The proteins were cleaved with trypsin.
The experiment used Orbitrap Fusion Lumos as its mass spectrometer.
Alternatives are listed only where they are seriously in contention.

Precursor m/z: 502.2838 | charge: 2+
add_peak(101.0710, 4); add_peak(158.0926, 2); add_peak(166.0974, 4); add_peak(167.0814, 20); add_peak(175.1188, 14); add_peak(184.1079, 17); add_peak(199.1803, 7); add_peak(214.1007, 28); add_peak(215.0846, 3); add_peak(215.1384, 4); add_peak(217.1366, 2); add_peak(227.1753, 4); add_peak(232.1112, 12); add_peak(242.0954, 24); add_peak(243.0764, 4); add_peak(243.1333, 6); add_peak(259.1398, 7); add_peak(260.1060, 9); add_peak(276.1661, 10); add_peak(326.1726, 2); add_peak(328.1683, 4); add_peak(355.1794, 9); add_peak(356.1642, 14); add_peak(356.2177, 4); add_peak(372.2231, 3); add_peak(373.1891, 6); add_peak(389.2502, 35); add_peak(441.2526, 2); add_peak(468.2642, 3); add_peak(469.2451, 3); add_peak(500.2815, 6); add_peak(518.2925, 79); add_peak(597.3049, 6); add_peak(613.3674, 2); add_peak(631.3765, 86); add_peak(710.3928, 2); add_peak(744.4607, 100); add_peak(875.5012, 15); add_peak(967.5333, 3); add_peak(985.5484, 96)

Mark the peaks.
744.4607 = y6; 631.3765 = y5; 518.2925 = y4; 389.2502 = y3; 242.0954 = b2-H2O; 875.5012 = y7; 356.1642 = b3-NH3; 175.1188 = y1; 232.1112 = a2; 276.1661 = y2; 355.1794 = b3-H2O; 260.1060 = b2; 259.1398 = y2-NH3; 199.1803 = int(LL-CO); 500.2815 = y4-H2O; 243.1333 = int(LE); 373.1891 = b3; 597.3049 = b5-H2O; 227.1753 = int(LL); 356.2177 = int(LLE); 215.1384 = int(LT); 101.0710 = a1; 243.0764 = b2-NH3; 372.2231 = y3-NH3; 469.2451 = b4-NH3; 468.2642 = b4-H2O; 710.3928 = b6-H2O; 158.0926 = y1-NH3; 613.3674 = y5-H2O

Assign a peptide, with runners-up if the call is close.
{"QMLLELTR": 0.99}

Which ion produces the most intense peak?
The signal at m/z 744.4607 corresponds to y6, namely the last 6 residues (LLELTR), charge 1+.

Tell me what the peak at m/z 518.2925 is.
The signal at m/z 518.2925 is annotated y4: the last 4 residues (ELTR), charge 1+.